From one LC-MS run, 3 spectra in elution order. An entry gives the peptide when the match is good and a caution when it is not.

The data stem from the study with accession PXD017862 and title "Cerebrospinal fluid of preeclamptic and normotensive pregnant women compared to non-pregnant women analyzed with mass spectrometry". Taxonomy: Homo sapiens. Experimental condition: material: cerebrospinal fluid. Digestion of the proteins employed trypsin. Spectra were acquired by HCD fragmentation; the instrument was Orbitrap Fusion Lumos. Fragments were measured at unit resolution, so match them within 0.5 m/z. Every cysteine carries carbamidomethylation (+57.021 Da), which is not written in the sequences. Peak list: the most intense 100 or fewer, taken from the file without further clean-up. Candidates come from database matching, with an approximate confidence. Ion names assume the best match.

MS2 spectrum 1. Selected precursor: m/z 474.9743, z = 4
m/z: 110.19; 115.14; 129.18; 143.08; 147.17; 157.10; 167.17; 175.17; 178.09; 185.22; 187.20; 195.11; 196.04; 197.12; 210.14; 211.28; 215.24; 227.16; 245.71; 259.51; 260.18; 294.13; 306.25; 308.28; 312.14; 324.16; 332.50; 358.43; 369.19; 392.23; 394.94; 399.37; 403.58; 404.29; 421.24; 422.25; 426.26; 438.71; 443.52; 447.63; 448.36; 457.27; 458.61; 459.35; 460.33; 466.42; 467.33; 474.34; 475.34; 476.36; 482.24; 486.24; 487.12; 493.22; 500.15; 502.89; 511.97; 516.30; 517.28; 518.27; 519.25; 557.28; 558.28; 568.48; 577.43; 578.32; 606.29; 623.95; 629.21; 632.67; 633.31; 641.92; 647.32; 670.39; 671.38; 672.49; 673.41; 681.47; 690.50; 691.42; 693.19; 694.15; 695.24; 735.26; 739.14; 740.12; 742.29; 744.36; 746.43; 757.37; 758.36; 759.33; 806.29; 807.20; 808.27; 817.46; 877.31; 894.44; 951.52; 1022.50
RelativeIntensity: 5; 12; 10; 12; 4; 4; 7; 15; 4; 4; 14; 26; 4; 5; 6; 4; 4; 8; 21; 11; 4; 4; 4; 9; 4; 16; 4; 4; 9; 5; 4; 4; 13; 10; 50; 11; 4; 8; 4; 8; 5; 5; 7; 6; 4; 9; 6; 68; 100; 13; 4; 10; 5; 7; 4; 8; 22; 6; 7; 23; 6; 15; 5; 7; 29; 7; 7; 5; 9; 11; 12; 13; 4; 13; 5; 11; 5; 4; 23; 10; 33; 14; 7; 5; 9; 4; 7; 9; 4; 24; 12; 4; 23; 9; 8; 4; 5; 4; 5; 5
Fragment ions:
ion	m/z
y_1 +R	175.17
y_2 +H	312.14
y_3 +S	399.37
y_4 +S	486.24
y_5 +A	557.28
y_6 +L	670.39
y_7 +S	757.37
y_8 +H	894.44
y_9 +G	951.52
y_10 +A	1022.50
y_10^2	511.97
y_11^2 +M	577.43
y_12^2 +E	641.92
y_13^2 +P	690.50
y_14^2 +P	739.14
b_2 +GH	195.11
b_3 +Q(+0.98)	324.16
b_4 +P	421.24
b_5 +P	518.27
b_6^2 +P	308.28
b_7 +E	744.36
y_2-18	294.13
y_13-18^2	681.47
b_3-18	306.25
b_13^3 or y_8^2	447.63
immonium H	110.19
b_4 isotope	422.25
b_5 isotope	519.25
y_5 isotope	558.28
y_6 isotope	671.38
y_7 isotope	758.36
Best match: GHQ(+0.98)PPPEMAGHSLASSHR
Estimated confidence: 98%
Other possibilities: -
Mods: deamidation on Q3

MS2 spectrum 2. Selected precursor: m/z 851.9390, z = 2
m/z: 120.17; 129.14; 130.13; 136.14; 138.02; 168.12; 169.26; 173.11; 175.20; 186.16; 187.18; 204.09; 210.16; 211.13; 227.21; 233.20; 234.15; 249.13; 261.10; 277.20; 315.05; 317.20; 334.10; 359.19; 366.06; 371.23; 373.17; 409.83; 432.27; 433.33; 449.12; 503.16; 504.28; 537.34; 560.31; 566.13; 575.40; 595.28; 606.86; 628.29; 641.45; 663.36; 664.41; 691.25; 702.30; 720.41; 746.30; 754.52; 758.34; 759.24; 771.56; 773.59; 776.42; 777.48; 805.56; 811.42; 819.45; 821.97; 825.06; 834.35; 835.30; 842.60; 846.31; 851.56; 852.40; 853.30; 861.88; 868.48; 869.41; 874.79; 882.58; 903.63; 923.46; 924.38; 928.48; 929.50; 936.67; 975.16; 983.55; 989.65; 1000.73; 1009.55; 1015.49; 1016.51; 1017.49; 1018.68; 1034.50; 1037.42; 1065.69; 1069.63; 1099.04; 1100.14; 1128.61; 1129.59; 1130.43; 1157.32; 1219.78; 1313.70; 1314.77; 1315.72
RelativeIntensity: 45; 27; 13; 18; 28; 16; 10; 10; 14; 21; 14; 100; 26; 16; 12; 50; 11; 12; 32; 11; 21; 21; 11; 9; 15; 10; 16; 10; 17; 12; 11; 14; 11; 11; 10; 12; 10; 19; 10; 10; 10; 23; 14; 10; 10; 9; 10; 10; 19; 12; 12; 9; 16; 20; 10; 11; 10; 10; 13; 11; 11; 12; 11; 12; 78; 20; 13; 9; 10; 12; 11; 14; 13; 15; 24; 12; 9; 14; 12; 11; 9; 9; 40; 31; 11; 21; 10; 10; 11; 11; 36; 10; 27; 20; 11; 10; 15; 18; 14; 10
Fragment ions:
ion	m/z
y_3 +GLK	317.20
y_4 +D	432.27
y_5 +Y	595.28
y_6 +Y	758.34
y_8 +GL	928.48
y_9 +S	1015.49
y_10 +L	1128.61
b_2 +LF	261.10
b_5 +QGQ(+0.98)	575.40
b_3-18	371.23
a_2	233.20
immonium F	120.17
immonium Y	136.14
y_6 isotope	759.24
y_8 isotope	929.50
y_9 isotope	1016.51
y_10 isotope	1129.59
Best match: LFQGQ(+0.98)LSGLYYDGLK
Estimated confidence: 50%
Other possibilities: LFQ(+0.98)GQLSGLYYDGLK (45%)
The site of the modification is ambiguous.

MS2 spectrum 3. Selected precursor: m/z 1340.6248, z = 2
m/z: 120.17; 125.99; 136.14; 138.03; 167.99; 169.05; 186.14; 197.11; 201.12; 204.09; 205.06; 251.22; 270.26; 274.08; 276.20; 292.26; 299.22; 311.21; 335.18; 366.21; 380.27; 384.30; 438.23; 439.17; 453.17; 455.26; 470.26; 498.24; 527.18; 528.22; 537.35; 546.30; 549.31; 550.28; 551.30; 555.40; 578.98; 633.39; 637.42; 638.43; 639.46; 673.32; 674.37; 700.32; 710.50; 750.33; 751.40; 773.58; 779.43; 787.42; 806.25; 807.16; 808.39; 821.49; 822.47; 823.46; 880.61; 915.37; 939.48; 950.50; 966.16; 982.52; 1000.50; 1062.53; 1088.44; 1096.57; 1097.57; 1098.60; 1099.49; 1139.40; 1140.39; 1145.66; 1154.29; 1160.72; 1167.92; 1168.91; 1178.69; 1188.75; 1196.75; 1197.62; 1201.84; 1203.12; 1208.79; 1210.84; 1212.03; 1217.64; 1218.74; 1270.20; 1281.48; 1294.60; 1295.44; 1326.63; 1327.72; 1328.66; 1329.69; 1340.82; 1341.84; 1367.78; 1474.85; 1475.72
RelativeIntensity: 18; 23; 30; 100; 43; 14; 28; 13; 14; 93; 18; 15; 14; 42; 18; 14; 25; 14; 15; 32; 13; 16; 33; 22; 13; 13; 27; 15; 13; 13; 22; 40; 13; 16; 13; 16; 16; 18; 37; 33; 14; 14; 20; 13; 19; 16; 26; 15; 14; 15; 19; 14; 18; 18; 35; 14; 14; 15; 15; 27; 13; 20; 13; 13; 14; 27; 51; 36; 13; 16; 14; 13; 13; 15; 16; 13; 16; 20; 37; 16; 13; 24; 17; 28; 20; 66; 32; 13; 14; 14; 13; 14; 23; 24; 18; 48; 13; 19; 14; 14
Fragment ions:
ion	m/z
y_2 +Q(+0.98)K	276.20
y_6	751.40
y_7 +A	822.47
y_8 +Q	950.50
y_9 +F	1097.57
y_10 +V	1196.75
y_11 +M	1327.72
y_12 +F	1474.85
b_3 +YYG	384.30
b_5 +GG	498.24
y_4-18	549.31
y_4-17	550.28
b_3-18	366.21
b_7-18	700.32
b_8-18	787.42
b_11-17	1088.44
a_2	299.22
a_5	470.26
immonium F	120.17
y_7 isotope	823.46
y_9 isotope	1098.60
y_10 isotope	1197.62
y_11 isotope	1328.66
y_12 isotope	1475.72
Best match: YYGGGYGSTQATFMVFQALAQYQ(+0.98)K
Estimated confidence: 50%
Other possibilities: YYGGGYGSTQATFMVFQ(+0.98)ALAQYQK (20%)
The site of the modification is ambiguous.